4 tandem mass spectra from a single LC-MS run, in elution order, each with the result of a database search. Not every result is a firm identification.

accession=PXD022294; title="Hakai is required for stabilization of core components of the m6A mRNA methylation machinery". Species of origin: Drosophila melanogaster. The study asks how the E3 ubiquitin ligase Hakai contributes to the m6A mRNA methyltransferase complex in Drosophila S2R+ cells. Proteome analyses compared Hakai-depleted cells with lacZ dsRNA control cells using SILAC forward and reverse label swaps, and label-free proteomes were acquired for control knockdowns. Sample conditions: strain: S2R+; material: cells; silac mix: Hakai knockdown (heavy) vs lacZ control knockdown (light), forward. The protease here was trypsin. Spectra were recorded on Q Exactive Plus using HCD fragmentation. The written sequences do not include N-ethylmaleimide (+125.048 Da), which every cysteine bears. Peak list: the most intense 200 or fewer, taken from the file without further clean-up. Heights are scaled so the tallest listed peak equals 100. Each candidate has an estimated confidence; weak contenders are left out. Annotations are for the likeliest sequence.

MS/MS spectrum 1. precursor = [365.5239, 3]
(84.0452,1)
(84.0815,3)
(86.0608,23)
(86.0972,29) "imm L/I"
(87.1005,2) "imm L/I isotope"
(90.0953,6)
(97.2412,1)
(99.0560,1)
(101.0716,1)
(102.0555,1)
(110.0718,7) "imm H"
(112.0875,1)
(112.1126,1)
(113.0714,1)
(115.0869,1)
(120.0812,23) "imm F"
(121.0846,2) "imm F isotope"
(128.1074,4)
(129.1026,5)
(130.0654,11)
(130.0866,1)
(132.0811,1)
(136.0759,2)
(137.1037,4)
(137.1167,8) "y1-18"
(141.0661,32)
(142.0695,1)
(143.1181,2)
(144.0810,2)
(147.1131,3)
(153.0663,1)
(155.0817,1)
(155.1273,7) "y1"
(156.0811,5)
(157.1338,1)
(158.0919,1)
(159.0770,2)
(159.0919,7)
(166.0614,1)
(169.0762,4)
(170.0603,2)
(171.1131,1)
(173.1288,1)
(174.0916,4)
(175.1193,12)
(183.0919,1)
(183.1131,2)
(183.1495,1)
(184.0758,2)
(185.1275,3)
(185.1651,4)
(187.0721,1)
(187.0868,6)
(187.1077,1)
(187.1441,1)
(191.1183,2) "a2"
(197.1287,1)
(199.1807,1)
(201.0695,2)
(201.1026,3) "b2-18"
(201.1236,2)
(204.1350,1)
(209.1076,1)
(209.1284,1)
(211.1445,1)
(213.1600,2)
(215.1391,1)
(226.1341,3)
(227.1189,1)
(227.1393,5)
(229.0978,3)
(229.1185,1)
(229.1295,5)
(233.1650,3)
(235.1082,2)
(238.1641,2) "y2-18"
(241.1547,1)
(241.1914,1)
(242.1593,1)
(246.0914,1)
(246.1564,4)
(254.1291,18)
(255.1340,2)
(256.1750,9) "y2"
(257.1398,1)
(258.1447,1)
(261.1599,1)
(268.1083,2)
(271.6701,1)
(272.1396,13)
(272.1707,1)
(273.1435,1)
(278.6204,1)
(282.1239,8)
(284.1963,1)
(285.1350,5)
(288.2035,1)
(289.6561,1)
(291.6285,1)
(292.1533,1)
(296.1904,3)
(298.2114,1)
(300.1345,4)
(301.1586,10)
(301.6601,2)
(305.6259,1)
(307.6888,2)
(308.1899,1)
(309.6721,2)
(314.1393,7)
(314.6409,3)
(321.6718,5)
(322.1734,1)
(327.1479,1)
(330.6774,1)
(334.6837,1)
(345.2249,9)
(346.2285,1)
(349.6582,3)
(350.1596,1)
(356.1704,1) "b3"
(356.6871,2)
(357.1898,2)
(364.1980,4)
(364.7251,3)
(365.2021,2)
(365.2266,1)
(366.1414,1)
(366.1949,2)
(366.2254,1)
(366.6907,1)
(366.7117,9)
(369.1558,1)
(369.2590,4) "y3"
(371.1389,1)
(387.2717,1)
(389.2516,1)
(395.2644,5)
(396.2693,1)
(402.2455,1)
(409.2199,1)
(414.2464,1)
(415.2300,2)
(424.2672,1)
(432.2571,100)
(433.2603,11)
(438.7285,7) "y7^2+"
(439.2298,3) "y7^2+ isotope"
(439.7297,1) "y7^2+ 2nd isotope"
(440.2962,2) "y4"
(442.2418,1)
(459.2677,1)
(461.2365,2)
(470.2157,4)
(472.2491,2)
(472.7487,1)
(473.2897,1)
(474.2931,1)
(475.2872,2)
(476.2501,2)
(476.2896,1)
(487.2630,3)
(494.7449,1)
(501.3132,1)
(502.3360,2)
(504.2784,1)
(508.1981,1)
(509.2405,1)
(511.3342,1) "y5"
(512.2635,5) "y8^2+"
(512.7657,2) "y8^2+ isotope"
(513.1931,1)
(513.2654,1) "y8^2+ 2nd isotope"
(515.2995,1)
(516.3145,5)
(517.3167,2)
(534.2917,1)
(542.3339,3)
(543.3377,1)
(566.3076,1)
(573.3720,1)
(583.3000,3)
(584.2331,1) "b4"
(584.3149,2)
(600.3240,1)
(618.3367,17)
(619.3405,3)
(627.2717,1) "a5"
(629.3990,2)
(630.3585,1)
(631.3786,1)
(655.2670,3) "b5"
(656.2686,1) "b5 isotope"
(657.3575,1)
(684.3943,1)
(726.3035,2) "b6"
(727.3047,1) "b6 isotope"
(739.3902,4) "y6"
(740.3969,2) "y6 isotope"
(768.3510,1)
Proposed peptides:
1) AFHCAAITK[Label:13C(6)15N(2)] - probable, 95%
Mods: a heavy SILAC label on K9 | Elemental formula: C43[13C]6H75N11[15N]2O13S | Monoisotopic mass: 1093.5470 Da | Backbone bonds with an ion: 8 of 8 | Protein: transketolase (Tkt, Q9VHN7) | Taxon: Drosophila melanogaster

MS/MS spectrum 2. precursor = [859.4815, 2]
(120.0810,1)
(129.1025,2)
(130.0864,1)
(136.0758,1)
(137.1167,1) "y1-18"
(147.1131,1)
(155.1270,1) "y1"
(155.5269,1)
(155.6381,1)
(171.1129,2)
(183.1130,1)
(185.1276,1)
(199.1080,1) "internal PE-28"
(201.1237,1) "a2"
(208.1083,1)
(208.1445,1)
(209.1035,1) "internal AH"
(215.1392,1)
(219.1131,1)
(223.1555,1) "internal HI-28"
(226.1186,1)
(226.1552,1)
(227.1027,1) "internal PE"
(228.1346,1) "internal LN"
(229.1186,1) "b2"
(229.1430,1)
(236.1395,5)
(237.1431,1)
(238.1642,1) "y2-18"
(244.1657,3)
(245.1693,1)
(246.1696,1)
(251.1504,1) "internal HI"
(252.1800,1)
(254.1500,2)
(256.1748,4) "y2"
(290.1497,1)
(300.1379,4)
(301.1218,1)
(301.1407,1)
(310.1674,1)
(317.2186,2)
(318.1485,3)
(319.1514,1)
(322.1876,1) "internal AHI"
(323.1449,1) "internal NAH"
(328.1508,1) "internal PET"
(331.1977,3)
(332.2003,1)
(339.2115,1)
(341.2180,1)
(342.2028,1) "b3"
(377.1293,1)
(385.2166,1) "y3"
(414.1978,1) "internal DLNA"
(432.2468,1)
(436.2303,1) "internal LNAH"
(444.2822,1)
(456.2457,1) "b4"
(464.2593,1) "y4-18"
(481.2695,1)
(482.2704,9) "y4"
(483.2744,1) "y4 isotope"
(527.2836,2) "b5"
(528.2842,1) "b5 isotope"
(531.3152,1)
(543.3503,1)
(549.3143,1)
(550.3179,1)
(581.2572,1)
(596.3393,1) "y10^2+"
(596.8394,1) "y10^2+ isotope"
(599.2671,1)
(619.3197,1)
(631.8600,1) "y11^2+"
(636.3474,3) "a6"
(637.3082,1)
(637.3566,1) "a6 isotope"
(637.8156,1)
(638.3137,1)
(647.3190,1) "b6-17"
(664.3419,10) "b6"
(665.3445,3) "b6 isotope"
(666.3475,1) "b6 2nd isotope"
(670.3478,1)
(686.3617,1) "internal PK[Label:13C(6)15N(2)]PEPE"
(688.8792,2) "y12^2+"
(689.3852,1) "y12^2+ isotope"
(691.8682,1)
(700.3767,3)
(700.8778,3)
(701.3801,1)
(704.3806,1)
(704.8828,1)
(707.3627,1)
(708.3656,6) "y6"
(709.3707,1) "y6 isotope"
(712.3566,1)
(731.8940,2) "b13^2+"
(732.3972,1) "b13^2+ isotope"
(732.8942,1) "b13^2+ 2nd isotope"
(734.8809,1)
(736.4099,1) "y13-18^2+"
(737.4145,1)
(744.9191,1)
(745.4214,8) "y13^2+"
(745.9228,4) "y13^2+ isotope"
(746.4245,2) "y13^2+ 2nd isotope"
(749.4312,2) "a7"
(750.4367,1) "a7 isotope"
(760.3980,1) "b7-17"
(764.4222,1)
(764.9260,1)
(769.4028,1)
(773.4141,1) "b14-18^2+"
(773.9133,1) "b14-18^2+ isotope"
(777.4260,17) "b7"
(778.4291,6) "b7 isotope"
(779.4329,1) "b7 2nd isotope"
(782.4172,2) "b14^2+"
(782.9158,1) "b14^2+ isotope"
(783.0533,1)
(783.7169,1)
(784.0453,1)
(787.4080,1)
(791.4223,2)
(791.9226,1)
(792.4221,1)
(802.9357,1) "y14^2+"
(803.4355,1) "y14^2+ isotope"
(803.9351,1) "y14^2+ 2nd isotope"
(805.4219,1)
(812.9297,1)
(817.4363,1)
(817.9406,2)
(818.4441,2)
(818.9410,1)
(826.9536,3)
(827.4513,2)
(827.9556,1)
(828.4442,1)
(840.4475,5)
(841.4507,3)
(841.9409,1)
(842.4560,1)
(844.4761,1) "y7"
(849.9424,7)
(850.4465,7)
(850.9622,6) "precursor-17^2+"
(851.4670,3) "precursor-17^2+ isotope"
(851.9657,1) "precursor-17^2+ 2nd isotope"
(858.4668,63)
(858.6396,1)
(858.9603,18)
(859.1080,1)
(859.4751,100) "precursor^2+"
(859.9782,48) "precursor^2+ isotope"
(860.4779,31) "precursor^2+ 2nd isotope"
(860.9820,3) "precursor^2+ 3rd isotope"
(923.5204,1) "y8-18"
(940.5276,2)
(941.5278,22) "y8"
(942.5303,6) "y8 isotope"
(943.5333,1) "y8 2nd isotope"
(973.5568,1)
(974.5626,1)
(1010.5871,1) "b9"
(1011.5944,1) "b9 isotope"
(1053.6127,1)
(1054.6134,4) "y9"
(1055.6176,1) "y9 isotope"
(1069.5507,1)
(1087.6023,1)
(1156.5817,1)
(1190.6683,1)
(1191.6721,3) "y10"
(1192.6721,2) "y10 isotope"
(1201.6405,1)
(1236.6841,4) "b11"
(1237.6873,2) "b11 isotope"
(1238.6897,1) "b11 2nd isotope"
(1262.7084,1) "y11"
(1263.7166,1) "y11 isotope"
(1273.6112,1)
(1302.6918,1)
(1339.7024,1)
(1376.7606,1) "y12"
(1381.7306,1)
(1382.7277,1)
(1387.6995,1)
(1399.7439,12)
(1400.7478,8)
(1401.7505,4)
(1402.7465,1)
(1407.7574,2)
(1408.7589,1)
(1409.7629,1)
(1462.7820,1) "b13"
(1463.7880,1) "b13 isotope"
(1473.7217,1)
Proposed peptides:
1) LDLNAHIPK[Label:13C(6)15N(2)]PEPETK[Label:13C(6)15N(2)] - secure, 99%
Mods: a heavy SILAC label on K9 and a heavy SILAC label on K15 | Elemental formula: C64[13C]12H124N16[15N]4O24 | Monoisotopic mass: 1716.9381 Da | Backbone bonds with an ion: 13 of 14

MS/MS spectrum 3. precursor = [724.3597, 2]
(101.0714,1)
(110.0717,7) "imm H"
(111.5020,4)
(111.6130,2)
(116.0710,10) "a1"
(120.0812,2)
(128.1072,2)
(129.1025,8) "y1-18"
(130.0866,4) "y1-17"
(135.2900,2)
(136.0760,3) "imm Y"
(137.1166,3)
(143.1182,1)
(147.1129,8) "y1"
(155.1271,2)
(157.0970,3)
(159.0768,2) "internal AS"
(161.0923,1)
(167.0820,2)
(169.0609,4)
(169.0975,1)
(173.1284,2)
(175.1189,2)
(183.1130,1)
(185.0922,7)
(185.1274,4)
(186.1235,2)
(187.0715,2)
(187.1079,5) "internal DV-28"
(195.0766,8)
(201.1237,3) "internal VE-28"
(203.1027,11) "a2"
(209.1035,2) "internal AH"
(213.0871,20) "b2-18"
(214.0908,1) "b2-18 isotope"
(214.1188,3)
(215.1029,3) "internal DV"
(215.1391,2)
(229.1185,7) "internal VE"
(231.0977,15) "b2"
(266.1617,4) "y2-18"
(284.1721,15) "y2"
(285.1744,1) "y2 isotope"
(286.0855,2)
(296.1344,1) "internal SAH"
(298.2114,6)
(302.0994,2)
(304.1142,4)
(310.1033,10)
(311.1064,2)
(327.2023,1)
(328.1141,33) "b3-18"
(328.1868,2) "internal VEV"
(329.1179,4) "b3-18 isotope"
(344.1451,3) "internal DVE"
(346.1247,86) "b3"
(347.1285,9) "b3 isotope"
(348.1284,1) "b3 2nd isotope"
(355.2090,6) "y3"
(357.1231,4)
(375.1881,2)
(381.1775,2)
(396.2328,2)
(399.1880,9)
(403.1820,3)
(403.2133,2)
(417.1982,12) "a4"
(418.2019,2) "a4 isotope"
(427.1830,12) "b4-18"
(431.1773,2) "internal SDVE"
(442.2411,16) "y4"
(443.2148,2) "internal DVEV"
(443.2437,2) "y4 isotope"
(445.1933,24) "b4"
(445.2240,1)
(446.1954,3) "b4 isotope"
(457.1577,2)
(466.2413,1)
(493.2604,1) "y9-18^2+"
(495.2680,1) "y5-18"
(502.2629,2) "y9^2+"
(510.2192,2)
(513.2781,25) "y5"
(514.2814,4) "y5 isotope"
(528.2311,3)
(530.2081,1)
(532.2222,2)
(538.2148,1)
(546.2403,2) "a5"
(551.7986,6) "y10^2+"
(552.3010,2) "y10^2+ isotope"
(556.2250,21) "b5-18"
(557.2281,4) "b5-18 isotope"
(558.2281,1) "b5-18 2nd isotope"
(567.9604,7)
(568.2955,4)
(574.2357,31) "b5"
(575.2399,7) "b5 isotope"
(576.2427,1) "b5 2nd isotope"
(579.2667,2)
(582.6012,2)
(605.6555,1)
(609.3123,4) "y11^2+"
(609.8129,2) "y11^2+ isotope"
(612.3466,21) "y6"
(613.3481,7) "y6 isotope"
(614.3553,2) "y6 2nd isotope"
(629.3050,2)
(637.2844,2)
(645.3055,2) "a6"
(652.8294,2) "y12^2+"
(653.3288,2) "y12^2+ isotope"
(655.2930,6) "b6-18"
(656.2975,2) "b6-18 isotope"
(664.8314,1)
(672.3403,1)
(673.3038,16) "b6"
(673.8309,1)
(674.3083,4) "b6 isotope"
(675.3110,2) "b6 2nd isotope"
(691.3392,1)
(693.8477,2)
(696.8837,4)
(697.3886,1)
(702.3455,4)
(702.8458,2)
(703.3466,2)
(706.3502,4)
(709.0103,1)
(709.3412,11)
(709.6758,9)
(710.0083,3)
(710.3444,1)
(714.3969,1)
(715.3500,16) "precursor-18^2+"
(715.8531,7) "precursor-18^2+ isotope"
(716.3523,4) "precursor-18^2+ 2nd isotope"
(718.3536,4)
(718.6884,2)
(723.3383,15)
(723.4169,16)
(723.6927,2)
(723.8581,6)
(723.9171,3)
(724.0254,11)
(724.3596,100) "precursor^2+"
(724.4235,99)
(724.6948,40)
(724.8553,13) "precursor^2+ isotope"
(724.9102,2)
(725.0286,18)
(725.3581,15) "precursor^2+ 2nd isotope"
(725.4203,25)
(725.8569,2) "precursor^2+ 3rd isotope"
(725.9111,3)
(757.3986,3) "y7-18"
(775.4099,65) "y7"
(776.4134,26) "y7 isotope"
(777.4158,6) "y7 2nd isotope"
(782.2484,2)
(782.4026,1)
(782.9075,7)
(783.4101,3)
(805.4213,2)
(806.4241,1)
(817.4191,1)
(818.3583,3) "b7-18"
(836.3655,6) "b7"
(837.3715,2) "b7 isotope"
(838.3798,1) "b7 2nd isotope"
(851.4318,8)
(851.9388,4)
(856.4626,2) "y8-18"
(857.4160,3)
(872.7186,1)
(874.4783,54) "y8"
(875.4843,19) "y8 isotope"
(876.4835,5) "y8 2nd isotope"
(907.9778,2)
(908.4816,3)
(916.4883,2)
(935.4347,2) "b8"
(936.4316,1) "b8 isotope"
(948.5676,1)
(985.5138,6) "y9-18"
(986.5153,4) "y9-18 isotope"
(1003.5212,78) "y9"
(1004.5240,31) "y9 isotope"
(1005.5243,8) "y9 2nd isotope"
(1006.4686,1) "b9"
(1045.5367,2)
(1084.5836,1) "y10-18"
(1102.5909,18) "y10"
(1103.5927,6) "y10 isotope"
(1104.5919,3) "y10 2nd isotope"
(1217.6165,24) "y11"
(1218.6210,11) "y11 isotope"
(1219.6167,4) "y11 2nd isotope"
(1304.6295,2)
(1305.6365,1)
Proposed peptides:
1) [Acetyl]-TSDVEVYVASAHK - probable, 85%
2) anything else - outside chance, 15%
Mods: acetylation on the N-terminus | Elemental formula: C63H98N16O23 | Monoisotopic mass: 1446.6991 Da | Backbone bonds with an ion: 12 of 12 | Protein: histidine--tRNA ligase (HisRS, Q8IQX8) | Taxon: Drosophila melanogaster

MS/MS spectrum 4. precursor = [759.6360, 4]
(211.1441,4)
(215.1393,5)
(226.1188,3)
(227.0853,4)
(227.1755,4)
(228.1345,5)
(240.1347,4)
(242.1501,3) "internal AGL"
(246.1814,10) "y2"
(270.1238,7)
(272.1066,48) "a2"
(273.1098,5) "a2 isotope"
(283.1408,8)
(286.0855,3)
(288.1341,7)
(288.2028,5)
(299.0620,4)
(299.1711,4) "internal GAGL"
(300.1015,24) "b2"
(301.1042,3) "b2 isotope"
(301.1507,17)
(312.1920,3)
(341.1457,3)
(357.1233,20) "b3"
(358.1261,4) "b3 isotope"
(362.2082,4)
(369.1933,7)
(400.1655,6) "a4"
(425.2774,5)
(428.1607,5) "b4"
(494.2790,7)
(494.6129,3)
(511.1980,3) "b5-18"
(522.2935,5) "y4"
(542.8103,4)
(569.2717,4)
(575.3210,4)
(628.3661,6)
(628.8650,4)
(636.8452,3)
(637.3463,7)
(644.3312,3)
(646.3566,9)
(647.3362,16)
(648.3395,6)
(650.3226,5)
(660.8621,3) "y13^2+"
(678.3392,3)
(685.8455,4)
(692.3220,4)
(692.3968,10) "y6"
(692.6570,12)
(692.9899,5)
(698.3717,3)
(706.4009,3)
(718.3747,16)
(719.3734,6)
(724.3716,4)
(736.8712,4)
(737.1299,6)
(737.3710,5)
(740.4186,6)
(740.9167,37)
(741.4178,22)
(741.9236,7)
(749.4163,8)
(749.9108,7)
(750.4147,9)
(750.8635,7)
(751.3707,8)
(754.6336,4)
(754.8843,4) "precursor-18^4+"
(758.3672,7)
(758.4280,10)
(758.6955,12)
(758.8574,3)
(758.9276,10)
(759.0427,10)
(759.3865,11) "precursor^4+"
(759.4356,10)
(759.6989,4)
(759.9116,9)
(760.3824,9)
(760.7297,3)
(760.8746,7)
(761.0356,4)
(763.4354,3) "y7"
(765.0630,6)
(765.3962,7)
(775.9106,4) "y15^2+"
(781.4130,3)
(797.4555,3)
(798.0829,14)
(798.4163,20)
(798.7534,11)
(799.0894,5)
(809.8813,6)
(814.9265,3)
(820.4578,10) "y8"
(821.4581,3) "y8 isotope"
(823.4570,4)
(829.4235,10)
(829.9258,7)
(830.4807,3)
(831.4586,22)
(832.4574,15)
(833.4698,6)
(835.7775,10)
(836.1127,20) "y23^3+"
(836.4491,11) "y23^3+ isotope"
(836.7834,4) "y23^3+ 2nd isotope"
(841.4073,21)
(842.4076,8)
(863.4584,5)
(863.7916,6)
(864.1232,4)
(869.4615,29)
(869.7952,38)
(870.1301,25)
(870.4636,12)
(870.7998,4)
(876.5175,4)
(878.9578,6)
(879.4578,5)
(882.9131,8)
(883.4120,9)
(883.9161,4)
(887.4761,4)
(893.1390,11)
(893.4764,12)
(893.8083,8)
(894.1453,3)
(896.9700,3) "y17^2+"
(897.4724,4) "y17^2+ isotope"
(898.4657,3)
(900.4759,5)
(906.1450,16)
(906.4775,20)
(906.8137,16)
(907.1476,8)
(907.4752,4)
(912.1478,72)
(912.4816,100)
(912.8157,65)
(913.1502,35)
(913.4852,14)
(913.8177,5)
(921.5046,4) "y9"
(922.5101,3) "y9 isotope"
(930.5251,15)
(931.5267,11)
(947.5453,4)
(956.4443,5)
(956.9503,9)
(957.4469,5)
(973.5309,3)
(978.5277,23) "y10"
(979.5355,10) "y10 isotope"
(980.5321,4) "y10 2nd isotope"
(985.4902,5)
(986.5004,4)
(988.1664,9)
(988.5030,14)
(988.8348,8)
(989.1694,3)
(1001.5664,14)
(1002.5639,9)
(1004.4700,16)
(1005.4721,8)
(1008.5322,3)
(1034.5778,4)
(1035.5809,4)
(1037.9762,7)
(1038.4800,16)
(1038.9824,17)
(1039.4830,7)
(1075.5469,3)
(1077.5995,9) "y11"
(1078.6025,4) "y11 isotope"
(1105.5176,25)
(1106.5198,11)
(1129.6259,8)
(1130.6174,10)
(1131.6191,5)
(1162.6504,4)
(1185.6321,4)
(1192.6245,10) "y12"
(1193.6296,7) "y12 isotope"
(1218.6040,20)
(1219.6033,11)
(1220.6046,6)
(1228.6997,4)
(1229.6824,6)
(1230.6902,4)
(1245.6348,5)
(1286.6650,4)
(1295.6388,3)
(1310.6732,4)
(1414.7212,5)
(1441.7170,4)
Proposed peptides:
1) ACGATIVN[Deamidated]RTEELTEKDVGTGAGLFEVK isolated at M+1 - uncertain, 60%
2) ACGATIVNRTEELTEKDVGTGAGLFEVK isolated at M+2 - outside chance, 30%
Deamidation and a 13C precursor both add about 1 Da.
Protein: T-complex protein 1 subunit gamma (CCT3, P48605) | Taxon: Drosophila melanogaster